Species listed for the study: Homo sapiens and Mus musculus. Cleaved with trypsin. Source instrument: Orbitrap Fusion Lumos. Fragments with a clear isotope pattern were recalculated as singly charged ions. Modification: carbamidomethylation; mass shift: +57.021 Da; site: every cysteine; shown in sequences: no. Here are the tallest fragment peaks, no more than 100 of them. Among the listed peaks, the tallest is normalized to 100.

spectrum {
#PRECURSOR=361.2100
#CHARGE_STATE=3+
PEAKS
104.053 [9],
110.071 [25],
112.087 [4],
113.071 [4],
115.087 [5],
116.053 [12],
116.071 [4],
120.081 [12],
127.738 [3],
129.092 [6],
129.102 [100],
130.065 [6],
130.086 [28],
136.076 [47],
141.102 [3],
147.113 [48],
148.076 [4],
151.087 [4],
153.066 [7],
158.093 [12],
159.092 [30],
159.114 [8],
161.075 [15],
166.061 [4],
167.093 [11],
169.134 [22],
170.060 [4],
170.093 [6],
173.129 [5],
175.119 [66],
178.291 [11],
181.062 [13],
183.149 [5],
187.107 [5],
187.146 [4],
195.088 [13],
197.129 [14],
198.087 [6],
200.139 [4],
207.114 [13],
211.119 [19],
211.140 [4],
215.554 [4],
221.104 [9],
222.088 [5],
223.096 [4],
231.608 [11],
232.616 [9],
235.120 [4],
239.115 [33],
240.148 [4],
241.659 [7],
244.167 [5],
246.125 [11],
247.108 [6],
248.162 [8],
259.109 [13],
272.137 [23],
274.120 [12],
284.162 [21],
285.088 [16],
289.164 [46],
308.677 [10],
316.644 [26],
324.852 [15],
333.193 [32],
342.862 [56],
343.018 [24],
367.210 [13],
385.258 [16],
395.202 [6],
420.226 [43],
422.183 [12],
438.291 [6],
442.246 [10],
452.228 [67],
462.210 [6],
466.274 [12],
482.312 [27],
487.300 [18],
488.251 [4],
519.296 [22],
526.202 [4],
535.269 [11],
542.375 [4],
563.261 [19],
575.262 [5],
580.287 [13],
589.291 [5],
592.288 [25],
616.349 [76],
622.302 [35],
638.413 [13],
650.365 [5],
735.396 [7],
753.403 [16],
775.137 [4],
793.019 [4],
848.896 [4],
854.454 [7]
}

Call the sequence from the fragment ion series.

The neutral mass is 1080.608 Da for the 3+ precursor at m/z 361.2100.

The y-ion series, read from the C-terminus, with a start of 19.018 (water plus a proton):
y1 147.113: +128.095 = K
y2 333.193: +186.080 = W
y3 420.226: +87.033 = S
y4 519.296: +99.070 = V
y5 616.349: +97.053 = P
y6 753.403: +137.054 = H
y7 854.454: +101.051 = T
Last y -> MH+ (whole peptide): 227.16 = a gap that may be K + V (this step gives no order)

That gives (227.16 Da)THPVSWK; these steps do not settle the rest.

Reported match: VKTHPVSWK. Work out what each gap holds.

VK weighs 227.163, for the gap of 227.16.
The whole peptide comes to 1080.608 Da, against 1080.608 measured.

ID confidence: 99%
Ion assignments: 110.071: imm. H, 129.102: y1-H2O, 130.086: y1-NH3, 147.113: y1, 159.092: imm. W, 284.162: int PVS, 308.677: y5(2+), 333.193: y2, 367.210: int KTH, 420.226: y3, 466.274: b4, 519.296: y4, 616.349: y5, 735.396: y6-H2O, 753.403: y6, 854.454: y7